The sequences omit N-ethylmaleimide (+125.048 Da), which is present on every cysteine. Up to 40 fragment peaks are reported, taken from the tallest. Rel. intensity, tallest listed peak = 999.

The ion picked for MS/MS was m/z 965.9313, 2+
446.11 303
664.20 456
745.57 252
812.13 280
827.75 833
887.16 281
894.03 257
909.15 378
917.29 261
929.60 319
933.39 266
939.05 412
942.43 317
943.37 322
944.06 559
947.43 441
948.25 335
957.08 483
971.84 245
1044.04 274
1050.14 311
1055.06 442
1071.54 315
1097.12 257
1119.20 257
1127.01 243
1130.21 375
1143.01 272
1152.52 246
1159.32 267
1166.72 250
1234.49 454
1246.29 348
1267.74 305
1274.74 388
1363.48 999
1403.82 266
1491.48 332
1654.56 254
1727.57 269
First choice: IYYQEDCNLSMLEGK, probability 0.99
Elemental formula: C84H127N19O29S2
Calculated monoisotopic mass: 1929.8489 Da
Mass error: -0.4 ppm
Share of listed intensity explained: 38%
Cleavages seen: 9 of 14
Neutral mass: 1929.848 Da
Peaks accounted for: 446.11 is y4, 664.20 is y6, 812.13 is b6, 827.75 is y13++, 909.15 is y14++, 957.08 is precursor-H2O++, 1119.20 is y9, 1234.49 is y10, 1363.48 is y11, 1491.48 is y12, 1654.56 is y13, 1727.57 is b13

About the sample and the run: The digesting enzyme was trypsin. Tandem mass spectra were obtained on Orbitrap Fusion Lumos by means of CID fragmentation. Fragment tolerance: 0.5 m/z.